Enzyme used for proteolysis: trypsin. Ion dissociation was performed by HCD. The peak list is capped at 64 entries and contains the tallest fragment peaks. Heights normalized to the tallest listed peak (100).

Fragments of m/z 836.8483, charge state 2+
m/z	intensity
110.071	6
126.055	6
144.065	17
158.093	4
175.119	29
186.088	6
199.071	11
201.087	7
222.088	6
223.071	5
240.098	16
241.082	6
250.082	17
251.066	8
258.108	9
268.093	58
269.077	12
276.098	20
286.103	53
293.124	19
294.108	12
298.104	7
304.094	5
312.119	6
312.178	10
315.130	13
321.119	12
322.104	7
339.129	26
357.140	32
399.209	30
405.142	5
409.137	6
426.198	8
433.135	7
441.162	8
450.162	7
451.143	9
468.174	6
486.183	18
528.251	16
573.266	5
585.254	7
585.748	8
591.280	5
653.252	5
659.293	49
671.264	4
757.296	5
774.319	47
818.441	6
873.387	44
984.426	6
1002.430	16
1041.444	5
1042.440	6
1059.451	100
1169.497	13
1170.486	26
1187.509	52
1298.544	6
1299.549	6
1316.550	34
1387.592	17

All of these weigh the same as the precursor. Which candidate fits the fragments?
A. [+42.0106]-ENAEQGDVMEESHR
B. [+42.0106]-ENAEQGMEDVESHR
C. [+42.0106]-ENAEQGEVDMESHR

C

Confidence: 99%
Labelled peaks: 110.07 is imm H, 144.07 is a1+, 158.09 is y1-NH3+, 175.12 is y1+, 186.09 is int NA, 201.09 is int AE, 258.11 is a2+, 268.09 is b2-H2O+, 269.08 is b2-NH3+, 286.10 is b2+, 312.18 is y2+, 315.13 is int NAE, 339.13 is b3-H2O+, 357.14 is b3+, 399.21 is y3+, 468.17 is b4-H2O+, 486.18 is b4+, 528.25 is y4+, 585.25 is y10-H2O++, 585.75 is y10-NH3++, 653.25 is b6-H2O+, 659.29 is y5+, 671.26 is b6+, 757.30 is y6-NH3+, 774.32 is y6+, 873.39 is y7+, 984.43 is y8-H2O+, 1002.43 is y8+, 1041.44 is y9-H2O+, 1042.44 is y9-H2O+ isotope, 1059.45 is y9+, 1169.50 is y10-H2O+, 1170.49 is y10-NH3+, 1187.51 is y10+, 1298.54 is y11-H2O+, 1299.55 is y11-H2O+ isotope, 1316.55 is y11+, 1387.59 is y12+